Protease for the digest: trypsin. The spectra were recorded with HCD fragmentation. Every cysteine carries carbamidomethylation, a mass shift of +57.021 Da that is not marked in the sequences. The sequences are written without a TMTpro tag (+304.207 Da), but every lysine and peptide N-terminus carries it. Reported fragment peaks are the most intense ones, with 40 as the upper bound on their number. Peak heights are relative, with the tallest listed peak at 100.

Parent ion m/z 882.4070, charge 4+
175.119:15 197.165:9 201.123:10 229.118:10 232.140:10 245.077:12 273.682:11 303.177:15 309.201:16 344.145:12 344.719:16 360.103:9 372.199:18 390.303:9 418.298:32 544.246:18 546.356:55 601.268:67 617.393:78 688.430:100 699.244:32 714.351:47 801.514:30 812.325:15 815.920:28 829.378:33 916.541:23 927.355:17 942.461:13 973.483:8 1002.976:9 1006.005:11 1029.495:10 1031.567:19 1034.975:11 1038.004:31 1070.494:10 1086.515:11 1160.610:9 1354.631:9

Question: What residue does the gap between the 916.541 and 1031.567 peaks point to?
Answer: The distance between the peaks is 115.026, which fits the residue mass of aspartate (D), 115.027.

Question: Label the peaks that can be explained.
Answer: 175.119 y1 +R | 232.140 y2 +G | 303.177 y3 +A | 699.244 y7 | 812.325 y8 +L | 927.355 y9 +D | 418.298 b1 +L | 546.356 b2 +Q | 617.393 b3 +A | 688.430 b4 +A | 801.514 b5 +L | 916.541 b6 +D | 1031.567 b7 +D | 1160.610 b8 +E | 815.920 b13^2+ | 973.483 b16^2+ +PAM[+15.9949] | 1038.004 b17^2+ +E | 372.199 y4-H3PO4 | 544.246 y6-H3PO4 | 601.268 y7-H3PO4 | 714.351 y8-H3PO4 | 829.378 y9-H3PO4 | 942.461 y10-H3PO4 | 1029.495 y11-H3PO4 | 1354.631 y15-H3PO4 | 1034.975 y22-H3PO4^2+ | 1070.494 y23-H3PO4^2+ | 390.303 a1 | 201.123 int. SL | 229.118 int. LD | 245.077 int. DE | 344.145 int. LDD | 360.103 int. DDE

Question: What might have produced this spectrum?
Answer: LQAALDDEEAGGRPAM[+15.9949]EPGNGSLDLGGDS[+79.9663]AGR (very strong)

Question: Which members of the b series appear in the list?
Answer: b1, b2, b3, b4, b5, b6, b7, b8, b13, b16 and b17.

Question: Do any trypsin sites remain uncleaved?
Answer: None present.

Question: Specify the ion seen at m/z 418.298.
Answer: It is b1 at m/z 418.298: the first residue (L), charge 1+.

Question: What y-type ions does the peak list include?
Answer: y1, y2, y3, y7, y8 and y9.